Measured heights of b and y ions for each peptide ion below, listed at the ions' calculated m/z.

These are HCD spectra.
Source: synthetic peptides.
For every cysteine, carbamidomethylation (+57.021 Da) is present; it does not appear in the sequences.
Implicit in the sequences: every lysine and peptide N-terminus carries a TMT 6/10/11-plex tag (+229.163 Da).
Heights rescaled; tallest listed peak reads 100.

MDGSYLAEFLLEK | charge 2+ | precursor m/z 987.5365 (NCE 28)
* 361.211,21.0 <b1>
* 376.276,71.0 <y1>
* 476.238,100.0 <b2>
* 505.318,40.0 <y2>
* 533.259,6.0 <b3>
* 618.402,31.0 <y3>
* 620.291,16.0 <b4>
* 731.486,16.0 <y4>
* 783.354,22.0 <b5>
* 878.555,27.0 <y5>
* 896.439,21.0 <b6>
* 967.476,17.0 <b7>
* 1007.597,15.0 <y6>
* 1078.635,17.0 <y7>
* 1096.518,20.0 <b8>
* 1191.719,6.0 <y8>
* 1243.587,7.0 <b9>
* 1469.755,4.0 <b11>
* 1498.835,16.0 <y11>
* 1598.797,6.0 <b12>
* 1613.862,4.0 <y12>

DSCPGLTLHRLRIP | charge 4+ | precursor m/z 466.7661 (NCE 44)
* 116.071,34.6 <y1>
* 229.155,5.8 <y2>
* 345.197,100.0 <b1>
* 385.256,7.7 <y3>
* 396.254,5.8 <y6(2+)>
* 432.229,86.5 <b2>
* 452.796,11.5 <y7(2+)>
* 498.340,23.1 <y4>
* 503.319,25.0 <y8(2+)>
* 559.861,21.2 <y9(2+)>
* 588.372,65.4 <y10(2+)>
* 592.260,55.8 <b3>
* 636.899,57.7 <y11(2+)>
* 746.334,13.5 <b5>
* 791.500,5.8 <y6>

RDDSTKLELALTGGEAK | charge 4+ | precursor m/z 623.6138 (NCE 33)
* 251.153,3.0 <b2(2+)>
* 308.666,20.0 <b3(2+)>
* 376.276,54.0 <y1>
* 386.271,2.0 <b1>
* 387.892,2.0 <b6(3+)>
* 396.227,2.0 <y6(2+)>
* 425.587,2.0 <b7(3+)>
* 447.313,65.0 <y2>
* 468.601,35.0 <b8(3+)>
* 506.296,35.0 <b9(3+)>
* 529.975,90.0 <b10(3+)>
* 567.670,51.0 <b11(3+)>
* 576.355,20.0 <y3>
* 601.352,26.0 <b12(3+)>
* 616.325,6.0 <b3>
* 620.359,13.0 <b13(3+)>
* 633.377,30.0 <y4>
* 639.367,18.0 <b14(3+)>
* 682.381,15.0 <b15(3+)>
* 690.398,77.0 <y5>
* 702.398,28.0 <b8(2+)>
* 758.940,31.0 <b9(2+)>
* 791.446,48.0 <y6>
* 794.459,100.0 <b10(2+)>
* 851.001,36.0 <b11(2+)>
* 901.525,9.0 <b12(2+)>
* 904.530,8.0 <y7>
* 930.036,8.0 <b13(2+)>
* 938.561,2.0 <y14(2+)>
* 958.546,10.0 <b14(2+)>
* 975.567,3.0 <y8>

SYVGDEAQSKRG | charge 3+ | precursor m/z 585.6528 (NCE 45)
* 232.140,9.0 <y2>
* 295.203,6.0 <y3(2+)>
* 317.202,60.0 <b1>
* 338.719,6.0 <y4(2+)>
* 402.748,7.0 <y5(2+)>
* 438.267,27.0 <y6(2+)>
* 480.266,85.0 <b2>
* 502.788,50.0 <y7(2+)>
* 579.334,37.0 <b3>
* 588.812,10.0 <y9(2+)>
* 636.355,24.0 <b4>
* 638.346,15.0 <y10(2+)>
* 676.430,6.0 <y4>
* 719.878,10.0 <y11(2+)>
* 751.382,100.0 <b5>
* 875.526,8.0 <y6>
* 880.425,35.0 <b6>
* 951.462,10.0 <b7>
* 1004.569,15.0 <y7>
* 1119.596,8.0 <y8>
* 1176.617,17.0 <y9>
* 1275.685,10.0 <y10>

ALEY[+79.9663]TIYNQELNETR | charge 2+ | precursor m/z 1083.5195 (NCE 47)
* 175.119,44.0 <y1>
* 276.167,37.0 <y2>
* 301.207,100.0 <b1>
* 414.291,46.0 <b2>
* 519.252,6.0 <y4>
* 543.334,49.0 <b3>
* 632.336,11.0 <y5>
* 786.364,15.0 <b4>
* 887.411,17.0 <b5>
* 889.437,3.0 <y7>
* 1000.495,6.0 <b6>
* 1003.480,3.0 <y8>
* 1166.544,3.0 <y9>
* 1279.628,3.0 <y10>